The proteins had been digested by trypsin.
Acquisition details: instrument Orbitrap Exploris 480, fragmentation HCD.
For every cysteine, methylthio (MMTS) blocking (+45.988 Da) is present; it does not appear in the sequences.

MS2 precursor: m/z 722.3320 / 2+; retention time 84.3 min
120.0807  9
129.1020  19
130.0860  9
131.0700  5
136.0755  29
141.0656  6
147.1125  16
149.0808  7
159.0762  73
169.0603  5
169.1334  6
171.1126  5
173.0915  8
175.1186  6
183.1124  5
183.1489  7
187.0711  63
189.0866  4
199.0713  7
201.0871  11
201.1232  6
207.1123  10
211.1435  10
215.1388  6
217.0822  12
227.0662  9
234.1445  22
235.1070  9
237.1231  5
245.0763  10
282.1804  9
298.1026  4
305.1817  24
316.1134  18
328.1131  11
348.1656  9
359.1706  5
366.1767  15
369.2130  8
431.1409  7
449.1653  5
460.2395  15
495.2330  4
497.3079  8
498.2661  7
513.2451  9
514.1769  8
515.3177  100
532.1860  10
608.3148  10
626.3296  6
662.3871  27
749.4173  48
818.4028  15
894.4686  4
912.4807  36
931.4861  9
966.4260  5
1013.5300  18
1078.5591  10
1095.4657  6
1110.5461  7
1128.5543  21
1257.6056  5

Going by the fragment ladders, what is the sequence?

In neutral form, the 2+ precursor at m/z 722.3320 has a mass of 1442.649 Da.

y ladder from the C-terminus, baseline water + proton = 19.018:
y1 147.1125: +128.0947 = K
y2 234.1445: +87.0320 = S
y3 305.1817: +71.0372 = A
y5 515.3177: +210.1360 = perhaps L/I + P (order unknown)
y6 662.3871: +147.0694 = F
y7 749.4173: +87.0302 = S
y8 912.4807: +163.0634 = Y
y9 1013.5300: +101.0493 = T
y10 1128.5543: +115.0243 = D
y11 1257.6056: +129.0513 = E
The whole peptide (MH+) lies 186.05 above the last y ion, matching perhaps A + D, or E + G (order unknown)

b series, read from the N-terminus, starting from a proton (1.007):
b(n) 187.0711: +186.0638 = perhaps W, or A + D, or E + G (order unknown)
b(n) 316.1134: +129.0423 = E
b(n) 431.1409: +115.0275 = D
b(n) 532.1860: +101.0451 = T

So far the sequence reads (186.0638 Da)EDTYSF(210.1360 Da)ASK, with masses in place of the unread parts.

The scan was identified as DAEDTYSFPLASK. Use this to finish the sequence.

186.0638 = DA (calculated 186.064)
210.1360 = PL (calculated 210.137)
Whole peptide: calculated 1442.657 Da, measured 1442.649.

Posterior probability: 0.99
Marked peaks:
imm. F: 120.0807
y1-H2O: 129.1020
y1-NH3: 130.0860
imm. Y: 136.0755
y1: 147.1125
a2: 159.0762
b2-H2O: 169.0603
internal AE-CO: 173.0915
internal PL-CO: 183.1489
b2: 187.0711
internal DT-CO: 189.0866
internal DT-H2O: 199.0713
internal AE: 201.0871
internal SF-CO: 207.1123
internal PL: 211.1435
internal DT: 217.0822
internal ED-H2O: 227.0662
y2: 234.1445
internal SF: 235.1070
internal ED: 245.0763
internal PLA: 282.1804
b3-H2O: 298.1026
y3: 305.1817
b3: 316.1134
internal PLAS: 369.2130
b4: 431.1409
y5-H2O: 497.3079
y9-H2O^2: 498.2661
b5-H2O: 514.1769
y5: 515.3177
b5: 532.1860
y6: 662.3871
y7: 749.4173
y8-H2O: 894.4686
y8: 912.4807
y9: 1013.5300
y10-H2O: 1110.5461
y10: 1128.5543
y11: 1257.6056